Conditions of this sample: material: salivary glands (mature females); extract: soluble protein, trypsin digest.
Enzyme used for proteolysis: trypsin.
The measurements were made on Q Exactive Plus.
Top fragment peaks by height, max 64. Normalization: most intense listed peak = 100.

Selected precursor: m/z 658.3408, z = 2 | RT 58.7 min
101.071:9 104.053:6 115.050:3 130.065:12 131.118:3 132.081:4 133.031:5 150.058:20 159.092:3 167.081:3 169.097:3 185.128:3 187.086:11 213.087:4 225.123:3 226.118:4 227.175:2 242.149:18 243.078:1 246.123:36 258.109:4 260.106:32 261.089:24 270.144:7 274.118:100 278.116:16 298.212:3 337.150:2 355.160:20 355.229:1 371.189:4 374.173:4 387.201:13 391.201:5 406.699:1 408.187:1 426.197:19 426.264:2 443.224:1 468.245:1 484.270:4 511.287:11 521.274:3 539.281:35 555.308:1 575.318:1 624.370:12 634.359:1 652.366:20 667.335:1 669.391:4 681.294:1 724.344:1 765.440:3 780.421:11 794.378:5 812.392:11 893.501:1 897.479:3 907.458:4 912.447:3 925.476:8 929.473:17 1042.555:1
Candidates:
1) SWLPAGEALLQM (99%)
Modified residues: none
Theoretical neutral mass: 1314.6642 Da
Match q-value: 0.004
Order taken from the database: S1-W2, P4-E7
Peaks accounted for: imm. Q at 101.07 | imm. M at 104.05 | y1 at 150.06 | imm. W at 159.09 | int. PA at 169.10 | int. AL at 185.13 | int. PAG at 226.12 | int. LL at 227.18 | int. LQ at 242.15 | a2 at 246.12 | int. AGE at 258.11 | y2-H2O at 260.11 | y2-NH3 at 261.09 | b2 at 274.12 | y2 at 278.12 | int. ALL at 298.21 | int. PAGE at 355.16 | int. GEAL at 371.19 | y3-NH3 at 374.17 | b3 at 387.20 | y3 at 391.20 | int. PAGEA at 426.20 | int. PAGEAL at 539.28 | y5 at 575.32 | b8-H2O at 794.38 | b8 at 812.39 | a9 at 897.48 | b9-H2O at 907.46 | y9-NH3 at 912.45 | b9 at 925.48 | y9 at 929.47 | y10 at 1042.56